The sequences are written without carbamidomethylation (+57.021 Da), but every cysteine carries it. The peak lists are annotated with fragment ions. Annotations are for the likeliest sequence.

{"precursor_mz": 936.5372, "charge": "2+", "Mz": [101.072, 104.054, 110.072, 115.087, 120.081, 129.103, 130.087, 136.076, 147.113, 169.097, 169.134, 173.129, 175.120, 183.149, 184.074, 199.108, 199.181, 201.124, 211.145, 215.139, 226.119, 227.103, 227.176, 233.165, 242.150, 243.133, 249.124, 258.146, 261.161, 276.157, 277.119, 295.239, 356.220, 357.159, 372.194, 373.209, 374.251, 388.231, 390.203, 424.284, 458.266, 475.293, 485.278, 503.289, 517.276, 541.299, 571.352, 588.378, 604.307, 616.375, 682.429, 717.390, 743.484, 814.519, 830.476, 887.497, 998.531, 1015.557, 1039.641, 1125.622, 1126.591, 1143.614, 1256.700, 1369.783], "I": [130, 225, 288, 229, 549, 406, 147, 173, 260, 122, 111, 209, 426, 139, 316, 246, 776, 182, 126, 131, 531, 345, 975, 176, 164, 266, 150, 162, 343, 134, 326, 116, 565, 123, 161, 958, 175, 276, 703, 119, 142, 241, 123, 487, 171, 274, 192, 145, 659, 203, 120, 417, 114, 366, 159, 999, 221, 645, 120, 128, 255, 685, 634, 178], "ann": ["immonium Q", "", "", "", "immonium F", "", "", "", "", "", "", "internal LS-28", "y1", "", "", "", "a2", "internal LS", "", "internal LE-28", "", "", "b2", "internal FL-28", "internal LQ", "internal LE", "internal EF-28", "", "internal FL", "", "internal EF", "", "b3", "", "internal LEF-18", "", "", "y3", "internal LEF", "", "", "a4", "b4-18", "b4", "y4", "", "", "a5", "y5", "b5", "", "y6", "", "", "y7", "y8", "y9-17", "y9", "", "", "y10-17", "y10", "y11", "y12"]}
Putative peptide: LLEFLLQQGLLSENVR (almost certain)
Explained intensity: 65%
Backbone bonds with an ion: 13 of 15
From protein: Short chain dehydrogenase/reductase SDR (NCU05164, Q7S8G9)
Position in protein: 119-134
Species: Neurospora crassa
Order taken from the database: N14-V15

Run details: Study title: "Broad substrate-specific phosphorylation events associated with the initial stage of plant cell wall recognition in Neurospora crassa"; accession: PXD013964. The sample originates from Neurospora crassa. The sample: strain: FGSC 2489; genotype: wild type; medium: Vogel's salts, pre-grown on 2% sucrose; treatment: cellobiose; dose: 0.5%; time: 2 minute. Cleavage enzyme: trypsin. Mass spectrometer used: Q Exactive.